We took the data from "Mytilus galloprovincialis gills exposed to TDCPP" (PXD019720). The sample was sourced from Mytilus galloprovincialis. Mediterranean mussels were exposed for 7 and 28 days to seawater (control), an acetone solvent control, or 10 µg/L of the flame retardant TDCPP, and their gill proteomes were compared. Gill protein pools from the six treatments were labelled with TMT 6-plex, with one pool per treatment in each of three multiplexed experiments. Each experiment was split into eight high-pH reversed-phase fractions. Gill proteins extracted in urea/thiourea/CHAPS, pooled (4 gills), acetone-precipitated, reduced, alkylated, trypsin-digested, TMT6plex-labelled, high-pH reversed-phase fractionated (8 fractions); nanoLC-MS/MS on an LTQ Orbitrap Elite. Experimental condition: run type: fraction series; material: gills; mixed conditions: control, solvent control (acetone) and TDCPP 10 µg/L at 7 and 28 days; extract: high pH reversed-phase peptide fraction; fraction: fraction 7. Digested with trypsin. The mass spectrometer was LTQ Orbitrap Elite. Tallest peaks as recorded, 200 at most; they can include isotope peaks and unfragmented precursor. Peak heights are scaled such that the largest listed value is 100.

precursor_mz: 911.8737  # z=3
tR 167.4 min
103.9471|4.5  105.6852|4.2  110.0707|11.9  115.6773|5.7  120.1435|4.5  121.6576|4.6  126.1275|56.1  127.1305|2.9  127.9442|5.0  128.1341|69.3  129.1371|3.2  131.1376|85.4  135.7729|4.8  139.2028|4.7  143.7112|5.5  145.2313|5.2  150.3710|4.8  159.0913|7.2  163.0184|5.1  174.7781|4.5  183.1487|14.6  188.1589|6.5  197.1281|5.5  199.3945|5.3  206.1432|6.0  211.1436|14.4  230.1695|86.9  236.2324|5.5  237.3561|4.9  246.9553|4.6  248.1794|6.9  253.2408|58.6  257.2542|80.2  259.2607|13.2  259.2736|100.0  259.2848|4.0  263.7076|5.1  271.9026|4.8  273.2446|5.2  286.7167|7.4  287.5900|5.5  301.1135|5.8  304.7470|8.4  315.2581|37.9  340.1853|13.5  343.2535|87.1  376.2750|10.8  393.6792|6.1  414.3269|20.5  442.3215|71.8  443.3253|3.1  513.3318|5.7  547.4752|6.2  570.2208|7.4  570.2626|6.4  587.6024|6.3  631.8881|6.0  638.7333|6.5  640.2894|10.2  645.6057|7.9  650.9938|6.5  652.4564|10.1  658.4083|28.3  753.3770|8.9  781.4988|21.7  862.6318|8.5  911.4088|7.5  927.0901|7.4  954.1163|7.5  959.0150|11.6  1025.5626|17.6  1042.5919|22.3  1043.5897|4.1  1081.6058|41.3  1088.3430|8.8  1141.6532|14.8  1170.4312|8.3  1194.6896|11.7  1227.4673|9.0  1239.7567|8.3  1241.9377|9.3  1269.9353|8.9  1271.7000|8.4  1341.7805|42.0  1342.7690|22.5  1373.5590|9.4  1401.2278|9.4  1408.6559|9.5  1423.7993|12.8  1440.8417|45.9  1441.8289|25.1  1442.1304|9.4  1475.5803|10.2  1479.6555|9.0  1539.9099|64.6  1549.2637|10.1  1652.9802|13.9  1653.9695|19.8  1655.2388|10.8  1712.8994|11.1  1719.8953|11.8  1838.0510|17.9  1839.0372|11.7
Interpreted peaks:
376.2750  y1 +K(tmt)
658.4083  y4 +PNA
1042.5919  y7 +NNR
1141.6532  y8 +V
1341.7805  y10 +SL
1440.8417  y11 +V
1539.9099  y12 +V
343.2535  b1 +(tmt)-I
442.3215  b2 +V
652.4564  b4 +PL
781.4988  b5 +E
1081.6058  b8 +NGE
1194.6896  b9 +I
1025.5626  y7-NH3
315.2581  a1
414.3269  a2
301.1135  internal ENG
340.1853  internal PLE
640.2894  internal PLENGE
230.1695  cleaved tag
126.1275  reporter
127.1305  reporter
128.1341  reporter
129.1371  reporter
131.1376  reporter
443.3253  b2 isotope
1043.5897  y7 isotope
Interpretation: (tmt)-IVPLENGEIVVSLVNNRPNAK(tmt) (0.99)
Mods: a TMT 6/10/11-plex tag on the N-terminus and a TMT 6/10/11-plex tag on K21; Formula: C116[13C]8H211N31[15N]2O35; Precursor mass error: +1.4 ppm; Explained intensity: 51%; Bonds covered: 12 of 20; Protein: Laminin, alpha 3/5 (MGAL_10B077704, A0A8B6G9Q8); Protein's organism: Mytilus galloprovincialis